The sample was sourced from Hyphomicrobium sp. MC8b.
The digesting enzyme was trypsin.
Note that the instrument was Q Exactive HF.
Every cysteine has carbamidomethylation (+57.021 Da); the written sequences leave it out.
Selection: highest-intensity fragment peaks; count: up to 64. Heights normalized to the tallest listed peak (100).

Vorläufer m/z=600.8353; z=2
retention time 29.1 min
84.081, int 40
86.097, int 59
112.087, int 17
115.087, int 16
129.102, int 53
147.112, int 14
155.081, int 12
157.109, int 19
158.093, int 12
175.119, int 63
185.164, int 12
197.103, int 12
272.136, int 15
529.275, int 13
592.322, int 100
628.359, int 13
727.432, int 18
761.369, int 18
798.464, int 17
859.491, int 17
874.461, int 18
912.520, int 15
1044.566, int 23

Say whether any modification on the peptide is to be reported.
No modifications to list.

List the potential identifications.
RGLIMGVANNR - confident, 99%

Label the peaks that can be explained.
| m/z | ion |
|---|---|
| 592.322 | p-NH3^2 |
| 175.119 | y1 |
| 86.097 | Imm-L/I |
| 1044.566 | y10 |
| 157.109 | y1-H2O |
| 727.432 | b7 |
| 761.369 | y7 |
| 874.461 | y8 |
| 112.087 | Imm-R-NH3 |
| 798.464 | b8 |
| 272.136 | y2-NH3 |
| 912.520 | b9 |
| 628.359 | b6 |
| 158.093 | y1-NH3 |
| 197.103 | b2-NH3 |

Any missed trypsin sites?
1 missed, following R1.

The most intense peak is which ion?
The m/z 592.322 peak is p-NH3^2, meaning the whole peptide after loss of ammonia.

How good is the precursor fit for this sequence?
+0.3 ppm, based on a calculated m/z of 600.8351.

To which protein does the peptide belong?
Enoyl-[acyl-carrier-protein] reductase [NADH] (SAMN04488557_2115, A0A1I7NGW4, Hyphomicrobium facile), residues 20 to 30; it is shared, with other genes numbering 1.